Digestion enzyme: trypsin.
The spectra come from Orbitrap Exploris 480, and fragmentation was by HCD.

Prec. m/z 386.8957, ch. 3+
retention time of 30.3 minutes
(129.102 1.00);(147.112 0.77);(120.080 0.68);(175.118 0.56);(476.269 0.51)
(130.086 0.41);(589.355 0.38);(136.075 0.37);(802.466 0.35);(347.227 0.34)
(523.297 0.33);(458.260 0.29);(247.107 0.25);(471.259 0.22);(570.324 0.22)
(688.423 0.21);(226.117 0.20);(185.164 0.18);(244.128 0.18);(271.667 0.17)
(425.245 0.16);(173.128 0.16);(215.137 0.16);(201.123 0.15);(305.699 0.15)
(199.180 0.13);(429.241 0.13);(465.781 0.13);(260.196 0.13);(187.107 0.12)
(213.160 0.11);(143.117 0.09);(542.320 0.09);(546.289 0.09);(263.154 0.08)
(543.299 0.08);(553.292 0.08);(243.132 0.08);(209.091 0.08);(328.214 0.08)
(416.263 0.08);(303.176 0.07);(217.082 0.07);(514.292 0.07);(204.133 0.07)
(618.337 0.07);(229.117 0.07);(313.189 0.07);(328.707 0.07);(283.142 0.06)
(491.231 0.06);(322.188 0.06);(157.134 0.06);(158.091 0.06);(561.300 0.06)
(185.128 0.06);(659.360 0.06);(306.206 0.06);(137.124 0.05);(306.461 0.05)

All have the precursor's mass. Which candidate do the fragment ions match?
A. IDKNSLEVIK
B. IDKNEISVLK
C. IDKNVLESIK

C, sequence IDKNVLESIK.

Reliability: 0.99
Peak labels:
129.102 y1-H2O
147.112 y1
476.269 y4
130.086 y1-NH3
589.355 y5
802.466 y7
347.227 y3
523.297 y9(2+)
458.260 y4-H2O
471.259 b4
570.324 b5
688.423 y6
185.164 internal VL-CO
244.128 internal DK
215.137 internal LE-CO
201.123 a2
465.781 y8(2+)
260.196 y2
213.160 internal VL
553.292 b5-NH3
243.132 internal LE
217.082 internal ES
514.292 y9-H2O(2+)
229.117 b2